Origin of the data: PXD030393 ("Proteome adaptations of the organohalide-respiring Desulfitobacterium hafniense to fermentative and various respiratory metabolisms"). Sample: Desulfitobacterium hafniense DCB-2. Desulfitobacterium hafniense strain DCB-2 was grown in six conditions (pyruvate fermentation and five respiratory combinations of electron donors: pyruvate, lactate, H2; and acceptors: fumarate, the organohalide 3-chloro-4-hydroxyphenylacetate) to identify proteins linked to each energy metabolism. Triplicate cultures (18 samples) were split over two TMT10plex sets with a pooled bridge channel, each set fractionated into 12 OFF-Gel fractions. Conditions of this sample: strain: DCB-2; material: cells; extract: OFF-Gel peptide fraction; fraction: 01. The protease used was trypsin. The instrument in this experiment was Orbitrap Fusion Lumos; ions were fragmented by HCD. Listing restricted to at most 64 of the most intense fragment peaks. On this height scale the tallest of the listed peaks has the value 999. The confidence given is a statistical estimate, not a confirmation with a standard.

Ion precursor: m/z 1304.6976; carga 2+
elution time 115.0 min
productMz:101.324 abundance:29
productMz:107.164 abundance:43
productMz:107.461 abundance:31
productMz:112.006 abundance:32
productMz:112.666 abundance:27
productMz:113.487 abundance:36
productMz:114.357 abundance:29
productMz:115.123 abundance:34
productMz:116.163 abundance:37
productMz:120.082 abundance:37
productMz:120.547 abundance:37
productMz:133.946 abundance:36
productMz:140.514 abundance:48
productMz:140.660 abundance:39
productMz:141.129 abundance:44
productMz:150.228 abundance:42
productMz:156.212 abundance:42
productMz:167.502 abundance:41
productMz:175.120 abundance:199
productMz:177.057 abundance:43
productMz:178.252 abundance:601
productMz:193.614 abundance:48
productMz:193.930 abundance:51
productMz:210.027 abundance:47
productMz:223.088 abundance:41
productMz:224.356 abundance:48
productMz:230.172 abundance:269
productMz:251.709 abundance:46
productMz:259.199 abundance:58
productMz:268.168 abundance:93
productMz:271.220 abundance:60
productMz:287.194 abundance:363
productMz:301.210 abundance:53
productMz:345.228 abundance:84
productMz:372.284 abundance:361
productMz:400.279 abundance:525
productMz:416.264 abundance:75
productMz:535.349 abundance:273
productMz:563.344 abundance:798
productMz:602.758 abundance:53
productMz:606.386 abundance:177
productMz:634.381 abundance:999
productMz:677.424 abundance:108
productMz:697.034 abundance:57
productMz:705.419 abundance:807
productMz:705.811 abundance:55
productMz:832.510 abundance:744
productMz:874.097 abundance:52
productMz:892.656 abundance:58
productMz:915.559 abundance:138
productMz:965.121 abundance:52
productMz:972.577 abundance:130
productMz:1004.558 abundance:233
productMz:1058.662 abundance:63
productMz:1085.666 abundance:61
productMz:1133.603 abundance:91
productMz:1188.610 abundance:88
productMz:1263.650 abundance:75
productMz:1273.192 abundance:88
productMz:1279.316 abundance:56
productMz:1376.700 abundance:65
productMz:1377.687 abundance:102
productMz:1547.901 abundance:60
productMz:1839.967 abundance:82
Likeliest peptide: (tmt)-GLYAAPLGIM(ox)NEEGDGIFVAGIR, 99%
Mods: a TMT 6/10/11-plex tag on the N-terminus and oxidation on M10 | Molecular formula: C114[13C]4H187N28[15N]O35S | Precursor error: +9.1 ppm | Cleavages seen: 15 of 22 | Protein's organism: Desulfitobacterium hafniense | Precursor neutral mass: 2607.381 Da | Residues the ladder does not order: P6-L7, N11-E12, G14-D15, G16-V19, G21-I22
Fragment annotation:
175.12,y1
345.23,y3
416.26,y4
832.51,y8
1004.56,y10
1133.60,y11
1376.70,y13
287.19,b1
400.28,b2
563.34,b3
634.38,b4
705.42,b5
915.56,b7
972.58,b8
1085.67,b9
1839.97,y18-CH4SO
259.20,a1
372.28,a2
535.35,a3
606.39,a4
677.42,a5
268.17,int(PLG)
120.08,Imm-F
230.17,cleaved tag